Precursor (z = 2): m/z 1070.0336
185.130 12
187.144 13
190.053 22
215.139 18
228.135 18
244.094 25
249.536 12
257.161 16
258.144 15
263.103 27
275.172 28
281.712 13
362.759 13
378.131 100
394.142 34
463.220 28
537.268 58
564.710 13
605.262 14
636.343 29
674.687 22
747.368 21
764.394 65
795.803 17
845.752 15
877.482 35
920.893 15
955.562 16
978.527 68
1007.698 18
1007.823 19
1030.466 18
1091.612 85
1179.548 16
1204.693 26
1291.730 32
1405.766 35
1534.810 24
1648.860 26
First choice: FDDINENSILTIQVFDQK
Chance of being right: 99%
Elemental formula: C95H147N23O33; Calculated mass: 2138.0532 Da; Explained intensity: 72%; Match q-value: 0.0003; Species: Saccharomyces cerevisiae; Neutral mass: 2138.053 Da; Residues the ladder does not order: F1-D2, F15-D16, Q17-K18
Explained peaks: {"275.172": "y2", "537.268": "y4", "636.343": "y5", "764.394": "y6", "877.482": "y7", "978.527": "y8", "1091.612": "y9", "1204.693": "y10", "1291.730": "y11", "1405.766": "y12", "1534.810": "y13", "1648.860": "y14", "263.103": "b2", "378.131": "b3", "605.262": "b5", "257.161": "y2-H2O", "258.144": "y2-NH3", "747.368": "y6-NH3", "187.144": "internal-LT-CO", "215.139": "internal-LT", "228.135": "internal-IN", "244.094": "internal-NE"}

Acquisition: The biological source of the sample is Saccharomyces cerevisiae. Proteolysis: trypsin. Acquired on Orbitrap Fusion Lumos. Fragments with a clear isotope pattern were recalculated as singly charged ions.